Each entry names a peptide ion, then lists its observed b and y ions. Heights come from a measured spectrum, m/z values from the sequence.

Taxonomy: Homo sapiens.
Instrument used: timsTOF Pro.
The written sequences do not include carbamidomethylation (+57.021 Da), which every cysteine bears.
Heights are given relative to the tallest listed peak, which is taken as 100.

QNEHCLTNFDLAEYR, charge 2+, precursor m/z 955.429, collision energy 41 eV
{243.109, 56} b2;
{338.182, 45} y2;
{467.225, 91} y3;
{509.210, 45} b4;
{538.262, 50} y4;
{651.346, 56} y5;
{669.241, 62} b5;
{766.373, 100} y6;
{782.325, 49} b6;
{913.441, 52} y7;
{1128.532, 35} y9;
{1241.616, 34} y10;
{1372.595, 38} b11;
{1401.647, 19} y11

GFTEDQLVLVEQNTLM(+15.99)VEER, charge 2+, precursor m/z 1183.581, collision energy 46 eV
{433.204, 100} y3;
{532.273, 64} y4;
{550.214, 30} b5;
{678.273, 50} b6;
{679.308, 56} y5;
{791.357, 100} b7;
{792.392, 27} y6;
{890.425, 61} b8;
{1003.509, 50} b9;
{1102.578, 27} b10;
{1231.620, 35} b11;
{1264.584, 46} y10

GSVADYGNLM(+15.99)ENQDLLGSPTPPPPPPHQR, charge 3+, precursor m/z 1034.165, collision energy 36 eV
{244.129, 30} b3;
{315.166, 34} b4;
{414.727, 54} y7++;
{430.193, 46} b5;
{463.254, 72} y8++;
{511.780, 83} y9++;
{593.257, 28} b6;
{610.830, 34} y11++;
{634.342, 48} y5;
{650.278, 60} b7;
{654.346, 100} y12++;
{682.857, 53} y13++;
{731.395, 38} y6;
{828.448, 38} y7;
{853.455, 61} y16++;
{877.405, 21} b9;
{974.505, 44} y18++;
{1022.553, 55} y9;
{1024.440, 22} b10;
{1039.027, 67} y19++;
{1112.544, 69} y20++;
{1123.601, 36} y10;
{1153.483, 17} b11;
{1220.653, 42} y11;
{1226.108, 53} y22++;
{1254.619, 30} y23++;
{1267.526, 9} b12;
{1336.150, 45} y24++;
{1393.664, 11} y25++;
{1429.182, 46} y26++;
{1463.688, 21} b28++;
{1623.696, 18} b15

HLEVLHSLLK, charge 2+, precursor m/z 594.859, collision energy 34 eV
{251.150, 86} b2;
{380.193, 55} b3;
{460.313, 99} y4;
{479.261, 100} b4;
{592.345, 35} b5;
{597.372, 39} y5;
{710.456, 37} y6;
{809.524, 56} y7;
{816.436, 63} b7;
{929.520, 37} b8;
{938.567, 92} y8;
{1051.651, 34} y9